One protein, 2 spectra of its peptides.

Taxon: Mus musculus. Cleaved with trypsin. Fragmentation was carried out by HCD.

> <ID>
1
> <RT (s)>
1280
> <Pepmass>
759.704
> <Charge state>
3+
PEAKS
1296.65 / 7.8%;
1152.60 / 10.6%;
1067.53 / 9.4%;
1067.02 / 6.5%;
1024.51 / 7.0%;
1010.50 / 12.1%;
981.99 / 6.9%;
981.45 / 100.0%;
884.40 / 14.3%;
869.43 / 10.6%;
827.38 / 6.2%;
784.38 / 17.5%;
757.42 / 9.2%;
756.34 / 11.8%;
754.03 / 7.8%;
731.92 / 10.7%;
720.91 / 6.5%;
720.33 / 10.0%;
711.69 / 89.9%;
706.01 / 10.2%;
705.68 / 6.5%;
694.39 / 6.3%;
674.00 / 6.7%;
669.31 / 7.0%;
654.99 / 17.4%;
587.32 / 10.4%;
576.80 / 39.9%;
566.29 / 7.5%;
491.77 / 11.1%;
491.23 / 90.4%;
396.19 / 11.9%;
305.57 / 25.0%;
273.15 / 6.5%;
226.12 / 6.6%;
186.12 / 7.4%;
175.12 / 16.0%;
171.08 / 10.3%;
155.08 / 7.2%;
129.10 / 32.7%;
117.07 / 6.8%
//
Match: GSP(ox)GPQGIKGESGKPGASGHNGER (0.90)
Fragment ions: y10+ = 981.45; y10++ = 491.23; y22+++ = 711.69; y16++ = 784.38; y1+ = 175.12; y9+ = 884.40; y21++ = 1010.50; internal P(ox)GPQ = 396.19; y7+ = 756.34; y18++ = 869.43; internal P(ox)G = 171.08; y15++ = 720.33; y22++ isotope = 1067.53; b14+ = 1296.65; precursor-NH3+++ = 754.03; internal P(ox)GPQGI = 566.29; internal KG = 186.12; internal GP = 155.08; y6+ = 669.31; b11+ = 1024.51; y20++ = 981.99; a2+ = 117.07; y21+++ = 674.00; internal PQ = 226.12; internal SGK = 273.15; y22++ = 1067.02; y8+ = 827.38

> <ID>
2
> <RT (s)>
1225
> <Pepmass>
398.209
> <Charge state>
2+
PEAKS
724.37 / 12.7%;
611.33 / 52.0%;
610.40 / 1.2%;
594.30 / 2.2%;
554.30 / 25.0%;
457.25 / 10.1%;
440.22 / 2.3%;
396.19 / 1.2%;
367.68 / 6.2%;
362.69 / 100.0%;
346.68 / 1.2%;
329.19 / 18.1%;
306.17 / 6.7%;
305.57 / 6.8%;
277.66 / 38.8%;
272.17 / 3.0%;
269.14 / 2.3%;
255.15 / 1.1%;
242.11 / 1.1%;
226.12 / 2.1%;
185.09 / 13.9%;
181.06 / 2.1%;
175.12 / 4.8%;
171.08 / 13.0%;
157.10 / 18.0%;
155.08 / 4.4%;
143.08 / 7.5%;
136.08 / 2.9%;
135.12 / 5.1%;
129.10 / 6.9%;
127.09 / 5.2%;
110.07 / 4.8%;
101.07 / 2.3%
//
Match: AP(ox)GPQGPR (0.90)
Fragment ions: y7++ = 362.69; y6+ = 611.33; y5++ = 277.66; y5+ = 554.30; y3+ = 329.19; a2+ = 157.10; b2+ = 185.09; internal P(ox)G = 171.08; y7+ = 724.37; y4+ = 457.25; internal P(ox)G-CO = 143.08; y6++ = 306.17; internal GP-CO = 127.09; y1+ = 175.12; internal GP = 155.08; y2+ = 272.17; imm Q = 101.07; y4-NH3+ = 440.22; y5-NH3++ = 269.14; y6-NH3+ = 594.30; internal PQ = 226.12; internal P(ox)GPQ = 396.19; b3+ = 242.11; y2-NH3+ = 255.15

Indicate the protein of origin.
Collagen alpha-1(III) chain (Col3a1, P08121).

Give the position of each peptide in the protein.
GSPGPQGIKGESGKPGASGHNGER (968-991), APGPQGPR (1083-1090).

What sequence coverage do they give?
The covered part amounts to 32 of 1464 residues (2%).